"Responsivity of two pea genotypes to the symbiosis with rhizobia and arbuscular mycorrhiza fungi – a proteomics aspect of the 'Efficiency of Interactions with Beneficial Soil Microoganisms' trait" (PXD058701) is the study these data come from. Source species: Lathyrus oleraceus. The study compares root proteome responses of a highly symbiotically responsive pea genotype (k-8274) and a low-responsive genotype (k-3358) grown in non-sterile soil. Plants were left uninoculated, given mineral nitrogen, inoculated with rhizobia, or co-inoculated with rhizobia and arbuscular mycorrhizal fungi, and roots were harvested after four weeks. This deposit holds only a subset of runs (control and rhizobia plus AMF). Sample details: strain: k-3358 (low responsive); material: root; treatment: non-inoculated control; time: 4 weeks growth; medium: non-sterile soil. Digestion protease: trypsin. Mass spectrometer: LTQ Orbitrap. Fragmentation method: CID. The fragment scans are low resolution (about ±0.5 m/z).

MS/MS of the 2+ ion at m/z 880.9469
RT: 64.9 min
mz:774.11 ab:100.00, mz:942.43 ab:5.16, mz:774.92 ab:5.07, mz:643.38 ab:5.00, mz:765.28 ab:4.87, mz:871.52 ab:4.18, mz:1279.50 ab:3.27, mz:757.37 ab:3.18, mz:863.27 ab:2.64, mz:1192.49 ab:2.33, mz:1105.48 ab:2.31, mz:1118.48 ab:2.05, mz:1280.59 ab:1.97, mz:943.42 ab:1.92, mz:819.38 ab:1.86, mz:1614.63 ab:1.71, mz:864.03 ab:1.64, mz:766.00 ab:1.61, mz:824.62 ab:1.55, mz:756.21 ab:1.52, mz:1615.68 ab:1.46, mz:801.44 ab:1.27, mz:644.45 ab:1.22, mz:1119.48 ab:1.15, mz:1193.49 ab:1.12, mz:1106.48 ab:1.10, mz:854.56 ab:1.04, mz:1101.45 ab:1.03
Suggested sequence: ITPGLSSYANNPEQAAK
Reliability: confident, 99%
Chemical formula: C76H121N21O27; Calculated mass: 1759.8741 Da; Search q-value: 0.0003; Measured neutral mass: 1759.879 Da
Fragment matches: 643.38 is y6, 644.45 is y6 iso1, 757.37 is y7, 774.11 is y15(2+), 819.38 is b8, 871.52 is y8, 942.43 is y9, 943.42 is y9 iso1, 1101.45 is b11-NH3, 1105.48 is y10, 1106.48 is y10 iso1, 1118.48 is b11, 1119.48 is b11 iso1, 1192.49 is y11, 1193.49 is y11 iso1, 1279.50 is y12, 1280.59 is y12 iso1